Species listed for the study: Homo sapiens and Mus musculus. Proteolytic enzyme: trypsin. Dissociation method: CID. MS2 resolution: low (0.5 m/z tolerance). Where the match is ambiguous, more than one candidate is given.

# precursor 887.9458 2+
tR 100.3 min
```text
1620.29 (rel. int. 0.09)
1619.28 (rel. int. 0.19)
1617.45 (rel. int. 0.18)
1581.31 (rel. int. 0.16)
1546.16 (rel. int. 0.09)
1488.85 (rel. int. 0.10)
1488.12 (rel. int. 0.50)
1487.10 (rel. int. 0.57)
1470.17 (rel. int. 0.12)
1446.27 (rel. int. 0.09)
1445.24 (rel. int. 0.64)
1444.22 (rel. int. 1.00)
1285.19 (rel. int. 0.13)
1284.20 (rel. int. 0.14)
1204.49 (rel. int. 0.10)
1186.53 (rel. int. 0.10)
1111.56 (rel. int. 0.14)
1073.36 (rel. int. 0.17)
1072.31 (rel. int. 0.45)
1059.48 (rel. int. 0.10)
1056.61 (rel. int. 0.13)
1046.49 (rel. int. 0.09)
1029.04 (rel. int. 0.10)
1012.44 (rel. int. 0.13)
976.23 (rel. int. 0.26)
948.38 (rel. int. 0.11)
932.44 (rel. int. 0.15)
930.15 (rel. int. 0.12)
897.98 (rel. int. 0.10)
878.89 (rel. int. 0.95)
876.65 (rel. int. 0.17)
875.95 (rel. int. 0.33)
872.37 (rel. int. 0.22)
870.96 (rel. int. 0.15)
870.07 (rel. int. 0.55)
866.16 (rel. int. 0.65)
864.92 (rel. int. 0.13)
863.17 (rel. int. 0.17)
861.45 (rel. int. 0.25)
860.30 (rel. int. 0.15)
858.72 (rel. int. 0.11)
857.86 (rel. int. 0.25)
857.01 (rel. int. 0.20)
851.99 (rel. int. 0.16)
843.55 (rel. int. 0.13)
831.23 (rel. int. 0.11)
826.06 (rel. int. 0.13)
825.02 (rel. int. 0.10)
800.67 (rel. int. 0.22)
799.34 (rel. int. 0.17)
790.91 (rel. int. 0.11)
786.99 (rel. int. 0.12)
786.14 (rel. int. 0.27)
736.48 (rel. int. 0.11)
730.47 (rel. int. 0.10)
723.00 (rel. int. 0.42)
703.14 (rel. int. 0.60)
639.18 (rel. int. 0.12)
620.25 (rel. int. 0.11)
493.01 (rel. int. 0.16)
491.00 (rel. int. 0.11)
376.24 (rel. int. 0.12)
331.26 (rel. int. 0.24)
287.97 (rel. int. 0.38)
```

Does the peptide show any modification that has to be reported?
Yes. To be listed: a TMT 6/10/11-plex tag on the N-terminus and carbamidomethylation on C6.

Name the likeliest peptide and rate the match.
(tmt)-GTAEDC(cam)LPIGEDLR
Confidence: 99%

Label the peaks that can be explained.
m/z 287.97: y2
m/z 703.14: b5
m/z 799.34: y7
m/z 863.17: b6
m/z 878.89: prec-18^2
m/z 976.23: b7
m/z 1072.31: y9
m/z 1073.36: b8
m/z 1186.53: b9

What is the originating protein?
Centrosomal protein of 68 kDa (Cep68, Q8C0D9, Mus musculus), residues 403 to 416.

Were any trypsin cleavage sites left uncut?
No site was missed.

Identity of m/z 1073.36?
The ion at m/z 1073.36 is b8, corresponding to the first 8 residues (GTAEDCLP), charge 1+.

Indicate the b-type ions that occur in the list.
b5, b6, b7, b8 and b9.